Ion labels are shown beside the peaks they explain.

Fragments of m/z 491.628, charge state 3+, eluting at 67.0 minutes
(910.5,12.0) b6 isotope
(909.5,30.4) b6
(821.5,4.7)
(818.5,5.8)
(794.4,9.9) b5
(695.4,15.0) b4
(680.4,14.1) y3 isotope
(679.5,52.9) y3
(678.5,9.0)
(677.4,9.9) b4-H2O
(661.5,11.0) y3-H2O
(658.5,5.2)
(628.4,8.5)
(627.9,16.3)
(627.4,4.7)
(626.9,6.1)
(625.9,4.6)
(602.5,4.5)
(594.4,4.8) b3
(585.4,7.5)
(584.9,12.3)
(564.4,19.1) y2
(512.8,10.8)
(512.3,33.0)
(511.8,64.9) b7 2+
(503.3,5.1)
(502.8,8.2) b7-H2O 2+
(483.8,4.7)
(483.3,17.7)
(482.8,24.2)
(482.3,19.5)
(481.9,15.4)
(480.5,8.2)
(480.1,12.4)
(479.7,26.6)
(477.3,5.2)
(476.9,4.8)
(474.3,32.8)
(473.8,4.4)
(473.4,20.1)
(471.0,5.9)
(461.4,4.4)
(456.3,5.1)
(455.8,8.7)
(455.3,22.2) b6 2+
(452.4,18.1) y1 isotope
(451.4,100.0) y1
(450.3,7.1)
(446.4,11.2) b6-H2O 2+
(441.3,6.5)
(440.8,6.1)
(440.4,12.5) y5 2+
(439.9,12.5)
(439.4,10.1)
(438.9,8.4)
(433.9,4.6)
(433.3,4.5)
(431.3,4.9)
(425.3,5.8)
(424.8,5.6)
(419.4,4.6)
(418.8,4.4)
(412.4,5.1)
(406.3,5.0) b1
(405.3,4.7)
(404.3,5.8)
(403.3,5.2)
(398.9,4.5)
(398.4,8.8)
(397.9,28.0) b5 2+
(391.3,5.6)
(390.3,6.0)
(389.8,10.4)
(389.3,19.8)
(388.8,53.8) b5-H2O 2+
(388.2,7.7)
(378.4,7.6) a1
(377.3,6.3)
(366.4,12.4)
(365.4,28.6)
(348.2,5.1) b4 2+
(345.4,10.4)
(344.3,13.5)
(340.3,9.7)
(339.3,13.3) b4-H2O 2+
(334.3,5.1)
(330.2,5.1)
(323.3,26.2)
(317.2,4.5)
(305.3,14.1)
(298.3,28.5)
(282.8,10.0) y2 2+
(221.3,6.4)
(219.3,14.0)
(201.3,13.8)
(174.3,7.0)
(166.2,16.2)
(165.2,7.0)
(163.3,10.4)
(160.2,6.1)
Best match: [iTRAQ8plex]-TSTTVDLK[iTRAQ8plex] (firm, 99%)
Modified residues: an iTRAQ 8-plex tag on the N-terminus and an iTRAQ 8-plex tag on K8 | Calculated mass: 1471.8707 Da | Explained intensity: 41% | Bond coverage: 6 of 7 | Neutral mass: 1471.862 Da

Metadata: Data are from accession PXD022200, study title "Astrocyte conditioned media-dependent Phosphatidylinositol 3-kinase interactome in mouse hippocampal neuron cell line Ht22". Organism(s): Mus musculus. Experimental condition: strain: Ht22; material: cells; extract: PI3K p85 immunoprecipitate; mixed channels: astrocyte conditioned media x3, cell-free media x3, blocking-peptide negative control. Protease for the digest: trypsin. The measurements used Orbitrap Fusion as the mass spectrometer and CID for fragmentation. The fragment scans are low resolution (about ±0.5 m/z).